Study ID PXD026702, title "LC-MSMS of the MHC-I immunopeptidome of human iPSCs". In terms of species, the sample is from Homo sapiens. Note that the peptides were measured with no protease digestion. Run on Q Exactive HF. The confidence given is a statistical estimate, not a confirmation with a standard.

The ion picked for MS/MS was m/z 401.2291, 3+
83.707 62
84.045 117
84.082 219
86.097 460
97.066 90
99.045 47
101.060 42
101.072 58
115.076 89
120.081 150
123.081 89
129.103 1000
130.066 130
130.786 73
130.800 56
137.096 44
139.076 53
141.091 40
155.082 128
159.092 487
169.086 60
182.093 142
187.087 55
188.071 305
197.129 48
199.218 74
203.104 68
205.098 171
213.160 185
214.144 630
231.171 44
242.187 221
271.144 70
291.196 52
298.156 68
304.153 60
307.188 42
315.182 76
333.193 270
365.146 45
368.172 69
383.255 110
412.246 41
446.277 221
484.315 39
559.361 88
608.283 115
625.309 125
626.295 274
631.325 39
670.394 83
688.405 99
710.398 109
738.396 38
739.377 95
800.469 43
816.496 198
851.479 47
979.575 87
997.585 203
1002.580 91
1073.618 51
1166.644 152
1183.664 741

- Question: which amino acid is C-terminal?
  Tryptophan (W)

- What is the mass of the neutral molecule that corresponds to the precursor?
  Subtract 1.00728 from the m/z and multiply the result by 3: 1200.665 Da.

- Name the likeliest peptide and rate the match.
  QAWKEILKW 99%

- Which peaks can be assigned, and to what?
  y1 = 205.098; y2 = 333.193; y3 = 446.277; y4 = 559.361; y5 = 688.405; y6 = 816.496; y7 = 1002.580; y8 = 1073.618; b8 = 997.585; y1-H2O = 187.087; y2-H2O = 315.182; y5-H2O = 670.394; b2-H2O = 182.093; b3-H2O = 368.172; b5-H2O = 625.309; b5-NH3 = 626.295; b6-H2O = 738.396; b6-NH3 = 739.377; b7-H2O = 851.479; b8-H2O = 979.575; a1 = 101.072; int KEIL = 484.315; imm E-H2O = 84.045; imm K-NH3 = 84.082; imm L/I = 86.097; imm W = 159.092

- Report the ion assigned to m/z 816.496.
  The ion y6 gives the peak at m/z 816.496; it corresponds to the last 6 residues (KEILKW), charge 1+.

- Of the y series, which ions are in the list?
  y1, y2, y3, y4, y5, y6, y7 and y8.

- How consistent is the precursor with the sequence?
  Theory gives m/z 401.2291; the error is then 0.0 ppm.